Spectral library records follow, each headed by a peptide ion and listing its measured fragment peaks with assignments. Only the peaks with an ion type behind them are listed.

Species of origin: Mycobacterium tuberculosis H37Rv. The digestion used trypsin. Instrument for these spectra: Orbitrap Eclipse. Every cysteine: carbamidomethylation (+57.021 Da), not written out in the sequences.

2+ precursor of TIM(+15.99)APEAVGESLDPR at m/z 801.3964
175.12	7	y1
187.14	13	a2
191.08	9	M(+15.99)A-CO internal
199.11	2	PE-CO internal
215.14	6	b2
219.08	6	M(+15.99)A internal
227.10	3	PE internal
254.16	1	y2-H2O
255.14	3	y2-NH3
261.13	1	IM(+15.99) internal
272.17	100	y2
298.14	6	APE internal
298.17	2	b3-CH4SO
344.17	1	b3-H2O
362.18	16	b3
369.21	3	b4-CH4SO
397.21	3	PEAV internal
415.20	1	b4-H2O
433.21	3	b4
585.30	4	y11 2+
587.31	3	y5
773.38	11	y7
872.45	6	y8
943.48	6	y9
1072.52	3	y10
1169.58	33	y11
1240.62	10	y12
1323.66	3	y13-CH4SO
1387.66	2	y13
Match confidence: firm, 99%

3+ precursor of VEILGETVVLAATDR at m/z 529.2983
175.12	30	y1
201.12	20	a2
229.12	23	b2
342.20	16	b3
391.19	16	y3
455.28	8	b4
462.23	51	y4
533.27	100	y5
629.32	7	y6-NH3
646.35	67	y6
724.39	12	b7-H2O
728.39	9	y7-NH3
742.40	11	b7
745.42	43	y7
823.45	17	b8-H2O
841.46	8	b8
844.50	16	y8
945.55	6	y9
1131.61	8	y11
Match confidence: firm, 99%

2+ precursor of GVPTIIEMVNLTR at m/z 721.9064
129.10	15	a2
169.13	2	VP-CO internal
171.11	17	PT-CO internal
175.12	8	y1
181.10	20	PT-H2O internal
187.14	4	TI-CO internal
197.13	6	VP internal
199.11	24	PT internal
199.18	3	II-CO internal
214.12	2	VN internal
215.14	4	TI internal
225.12	7	IE-H2O internal
227.18	4	II internal
243.13	4	IE internal
276.17	3	y2
294.18	24	PTI-H2O internal
312.19	22	PTI internal
337.19	3	b4-H2O
374.17	3	IEM internal
425.28	8	PTII internal
440.29	3	a5
450.27	7	b5-H2O
468.28	3	b5
503.30	11	y4
554.32	7	PTIIE internal
602.36	18	y5
643.86	38	y11 2+
733.40	33	y6
862.45	78	y7
975.53	100	y8
1088.61	49	y9
1189.66	29	y10
1286.72	16	y11
Match confidence: firm, 99%